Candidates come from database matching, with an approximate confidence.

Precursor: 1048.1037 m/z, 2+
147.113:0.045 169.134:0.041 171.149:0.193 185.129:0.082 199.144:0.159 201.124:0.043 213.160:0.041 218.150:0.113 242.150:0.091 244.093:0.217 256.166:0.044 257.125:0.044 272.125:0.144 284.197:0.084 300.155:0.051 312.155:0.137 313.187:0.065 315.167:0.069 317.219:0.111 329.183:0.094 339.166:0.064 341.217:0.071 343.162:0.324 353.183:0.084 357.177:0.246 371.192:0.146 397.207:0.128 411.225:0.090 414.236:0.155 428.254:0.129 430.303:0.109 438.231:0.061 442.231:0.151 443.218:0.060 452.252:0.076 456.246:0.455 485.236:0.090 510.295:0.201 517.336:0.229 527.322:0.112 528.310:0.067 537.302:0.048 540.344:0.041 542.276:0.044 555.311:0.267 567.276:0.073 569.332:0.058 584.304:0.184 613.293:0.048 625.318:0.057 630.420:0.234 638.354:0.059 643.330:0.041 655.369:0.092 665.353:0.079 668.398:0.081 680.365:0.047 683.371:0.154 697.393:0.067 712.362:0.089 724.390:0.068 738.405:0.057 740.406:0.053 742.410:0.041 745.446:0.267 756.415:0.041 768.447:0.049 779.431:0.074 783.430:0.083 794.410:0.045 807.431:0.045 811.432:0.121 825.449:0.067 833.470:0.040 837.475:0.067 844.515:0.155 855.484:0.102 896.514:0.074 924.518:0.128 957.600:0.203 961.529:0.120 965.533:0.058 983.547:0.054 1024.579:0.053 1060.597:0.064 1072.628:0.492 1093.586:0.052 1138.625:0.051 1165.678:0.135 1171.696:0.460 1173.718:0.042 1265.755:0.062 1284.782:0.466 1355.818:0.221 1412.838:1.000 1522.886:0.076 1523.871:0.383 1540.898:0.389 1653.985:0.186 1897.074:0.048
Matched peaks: 147.113 y_1; 171.149 a_2; 185.129 int(AL); 199.144 b_2; 201.124 y_2-17; 213.160 int(LV); 218.150 y_2; 242.150 int(LQ); 244.093 int(GDA); 256.166 b_3; 257.125 int(QGA); 272.125 int(VGD); 284.197 int(ALV); 300.155 int(DAL); 313.187 int(ALQ); 317.219 y_3; 341.217 int(GALV); 343.162 int(VGDA); 353.183 b_4-18; 357.177 int(GDAL); 371.192 b_4; 414.236 a_5; 430.303 y_4; 442.231 b_5; 517.336 y_5; 527.322 a_6; 537.302 b_6-18; 555.311 b_6; 630.420 y_6; 683.371 b_7; 745.446 y_7; 794.410 b_9-17; 811.432 b_9; 844.515 y_8; 924.518 b_10; 957.600 y_9; 1072.628 y_10; 1171.696 y_11; 1284.782 y_12; 1355.818 y_13; 1412.838 y_14; 1522.886 y_15-18; 1523.871 y_15-17; 1540.898 y_15; 1653.985 y_16; 1897.074 y_19
Best candidate: VVGDALQGALVDLVDLSLVAK
Estimated probability: 99%
Formula: C94H163N23O30
Calculated monoisotopic mass: 2094.1936 Da
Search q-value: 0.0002
Protein match: DNA protection during starvation protein (dps, A0ABY3YXL0)
Residues: 15-35
Observed mass: 2094.193 Da
Order not fixed by the main ion series: none

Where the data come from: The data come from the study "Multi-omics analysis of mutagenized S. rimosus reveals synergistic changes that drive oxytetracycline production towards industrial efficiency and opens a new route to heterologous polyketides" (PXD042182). The biological material was derived from Streptomyces rimosus subsp. rimosus. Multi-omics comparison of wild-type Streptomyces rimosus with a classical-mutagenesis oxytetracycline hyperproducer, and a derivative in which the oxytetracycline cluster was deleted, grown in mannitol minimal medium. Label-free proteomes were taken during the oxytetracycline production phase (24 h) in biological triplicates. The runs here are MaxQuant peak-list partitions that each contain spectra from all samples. Experimental condition: material: cells. For digestion, trypsin was used. Analysis was carried out on Q Exactive HF. Note that fragments of known charge are reported as if singly charged.